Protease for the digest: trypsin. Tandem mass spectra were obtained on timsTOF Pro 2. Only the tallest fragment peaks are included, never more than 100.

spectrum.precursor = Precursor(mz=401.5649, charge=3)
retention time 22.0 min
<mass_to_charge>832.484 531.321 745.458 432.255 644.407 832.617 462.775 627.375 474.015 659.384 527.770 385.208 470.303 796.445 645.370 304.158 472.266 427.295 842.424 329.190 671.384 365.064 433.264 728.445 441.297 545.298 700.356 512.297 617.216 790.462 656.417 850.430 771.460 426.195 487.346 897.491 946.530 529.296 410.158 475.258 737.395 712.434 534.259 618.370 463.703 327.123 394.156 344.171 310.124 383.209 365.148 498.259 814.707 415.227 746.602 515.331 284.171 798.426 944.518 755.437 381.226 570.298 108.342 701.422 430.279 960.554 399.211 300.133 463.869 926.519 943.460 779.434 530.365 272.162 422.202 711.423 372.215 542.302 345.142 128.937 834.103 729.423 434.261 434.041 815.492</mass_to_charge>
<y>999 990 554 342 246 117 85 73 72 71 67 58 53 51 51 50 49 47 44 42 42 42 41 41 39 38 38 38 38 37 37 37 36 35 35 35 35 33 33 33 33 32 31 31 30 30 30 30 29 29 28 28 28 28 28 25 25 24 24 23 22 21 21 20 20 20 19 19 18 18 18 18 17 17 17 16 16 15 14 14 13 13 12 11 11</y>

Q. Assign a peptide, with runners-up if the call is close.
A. LEQSTIVKER
Assignment confidence: very strong

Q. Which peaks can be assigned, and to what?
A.
y2: 304.16
int EQS: 345.14
y3-NH3: 415.23
y3: 432.26
y8-NH3^2: 472.27
y4: 531.32
y9^2: 545.30
y5-NH3: 627.38
y5: 644.41
y6: 745.46
y7: 832.48
y8: 960.55

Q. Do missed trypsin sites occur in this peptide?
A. Uncut after K8; total 1.

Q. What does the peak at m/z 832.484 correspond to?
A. Assignment for m/z 832.484: y7, i.e. the last 7 residues (STIVKER), charge 1+.

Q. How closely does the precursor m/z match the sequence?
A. m/z calculated: 401.5628. Resulting error: +5.2 ppm.

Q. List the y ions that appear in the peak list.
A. y2, y3, y4, y5, y6, y7, y8 and y9.